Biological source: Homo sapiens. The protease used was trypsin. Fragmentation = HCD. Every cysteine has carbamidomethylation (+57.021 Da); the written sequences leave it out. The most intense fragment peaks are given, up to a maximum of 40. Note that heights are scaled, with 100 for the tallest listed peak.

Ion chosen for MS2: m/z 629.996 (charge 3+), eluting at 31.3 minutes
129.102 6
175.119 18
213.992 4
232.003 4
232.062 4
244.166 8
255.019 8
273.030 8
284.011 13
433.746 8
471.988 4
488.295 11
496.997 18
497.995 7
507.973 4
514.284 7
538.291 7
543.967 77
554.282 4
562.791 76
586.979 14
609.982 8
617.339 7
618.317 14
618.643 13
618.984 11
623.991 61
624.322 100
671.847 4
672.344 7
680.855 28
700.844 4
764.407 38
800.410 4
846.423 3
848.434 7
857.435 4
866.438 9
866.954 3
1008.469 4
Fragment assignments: y1 175.119, y4 488.295, y5 617.339, y6 764.407, y8 1008.469, y11 2+ 680.855, y13 3+ 543.967, y14 3+ 586.979, b9 2+ 562.791, b11 2+ 700.844, b13 2+ 800.410, b14 2+ 857.435, y11-H2O 2+ 671.847, y11-NH3 2+ 672.344, b9-NH3 2+ 554.282, b14-H2O 2+ 848.434, prec-H2O 3+ 623.991, prec-NH3 3+ 624.322
First choice: EELRPVREDFEAKNR (99%)
Molecular formula: C80H130N26O27; Calculated monoisotopic mass: 1886.9599 Da; Cleavages seen: 9 of 14; Protein: Bridging integrator 3 (BIN3, Q9NQY0); Species: Homo sapiens; Observed mass: 1886.966 Da